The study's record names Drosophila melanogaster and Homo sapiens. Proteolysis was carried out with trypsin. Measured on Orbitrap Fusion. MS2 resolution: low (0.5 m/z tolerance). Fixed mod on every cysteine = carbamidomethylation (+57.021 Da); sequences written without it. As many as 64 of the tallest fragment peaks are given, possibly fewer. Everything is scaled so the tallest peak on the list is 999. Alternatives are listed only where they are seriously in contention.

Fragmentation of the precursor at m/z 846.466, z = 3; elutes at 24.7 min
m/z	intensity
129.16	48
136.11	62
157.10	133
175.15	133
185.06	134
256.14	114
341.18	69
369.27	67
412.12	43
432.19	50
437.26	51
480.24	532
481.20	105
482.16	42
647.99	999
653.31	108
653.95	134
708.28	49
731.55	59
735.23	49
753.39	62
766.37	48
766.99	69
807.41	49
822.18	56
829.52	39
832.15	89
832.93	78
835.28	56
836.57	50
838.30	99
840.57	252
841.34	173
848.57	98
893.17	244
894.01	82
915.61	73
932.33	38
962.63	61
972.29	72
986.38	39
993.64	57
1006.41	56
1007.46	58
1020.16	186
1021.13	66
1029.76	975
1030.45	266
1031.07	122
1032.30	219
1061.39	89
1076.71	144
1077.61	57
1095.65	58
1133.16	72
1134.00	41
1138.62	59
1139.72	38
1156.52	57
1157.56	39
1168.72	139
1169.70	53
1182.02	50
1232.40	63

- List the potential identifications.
  AIALLDRPVVTRPEAQVIDMSSR
Confidence: 0.99
Next best: none

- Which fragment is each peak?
  157.10: a2 or y1-H2O | 175.15: y1 | 185.06: b2 | 256.14: b3 | 369.27: b4 | 480.24: y4 | 481.20: y4 isotope | 647.99: y17+++ | 653.31: b12++ | 708.28: y6 | 753.39: b7 | 766.37: b14++ | 807.41: y7 | 840.57: prec-H2O+++ | 893.17: y16++ | 915.61: b17++ | 972.29: b18++ | 1006.41: y9 | 1029.76: b19++ | 1138.62: b21++

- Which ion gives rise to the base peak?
  The signal at m/z 647.99 corresponds to y17+++, namely the last 17 residues (RPVVTRPEAQVIDMSSR), charge 3+.

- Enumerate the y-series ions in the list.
  y1, y4, y6, y7, y9, y16 and y17.

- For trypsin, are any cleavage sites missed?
  There are none.

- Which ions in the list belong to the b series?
  b2, b3, b4, b7, b12, b14, b17, b18, b19 and b21.